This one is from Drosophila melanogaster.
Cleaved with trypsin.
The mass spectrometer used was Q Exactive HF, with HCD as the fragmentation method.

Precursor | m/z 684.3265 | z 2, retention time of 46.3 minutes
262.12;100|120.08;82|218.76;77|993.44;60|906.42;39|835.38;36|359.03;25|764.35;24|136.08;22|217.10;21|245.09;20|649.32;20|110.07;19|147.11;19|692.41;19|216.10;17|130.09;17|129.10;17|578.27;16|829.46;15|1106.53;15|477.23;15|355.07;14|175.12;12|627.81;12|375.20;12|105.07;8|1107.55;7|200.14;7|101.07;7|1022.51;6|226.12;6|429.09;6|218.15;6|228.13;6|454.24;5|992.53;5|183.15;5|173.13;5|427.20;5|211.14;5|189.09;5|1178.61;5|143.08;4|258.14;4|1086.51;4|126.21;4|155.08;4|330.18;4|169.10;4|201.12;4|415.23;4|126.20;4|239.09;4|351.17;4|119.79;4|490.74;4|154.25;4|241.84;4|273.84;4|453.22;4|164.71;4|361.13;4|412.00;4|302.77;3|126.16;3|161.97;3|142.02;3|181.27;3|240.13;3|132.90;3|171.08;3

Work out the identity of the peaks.
- 147.11: y1 +K
- 218.15: y2 +A
- 477.23: y5 +GSD
- 578.27: y6 +T
- 649.32: y7 +A
- 764.35: y8 +D
- 835.38: y9 +A
- 906.42: y10 +A
- 993.44: y11 +S
- 1106.53: y12 +L
- 262.12: b2 +FN
- 375.20: b3 +L
- 129.10: y1-H2O
- 130.09: y1-NH3
- 200.14: y2-H2O
- 201.12: y2-NH3
- 245.09: b2-NH3
- 143.08: int AA
- 228.13: int NL
- 361.13: int TGSD
- 120.08: F immonium

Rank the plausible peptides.
FNLSAADATGSDAK
Posterior probability: 0.99

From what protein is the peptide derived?
Rab32, isoform B (Rab32, A1Z7S3), residues 668 to 681.

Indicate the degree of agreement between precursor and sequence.
Error in ppm: +1.4 (calculated m/z 684.3255).

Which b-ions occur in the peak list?
b2 and b3.

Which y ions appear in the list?
y1, y2, y5, y6, y7, y8, y9, y10, y11 and y12.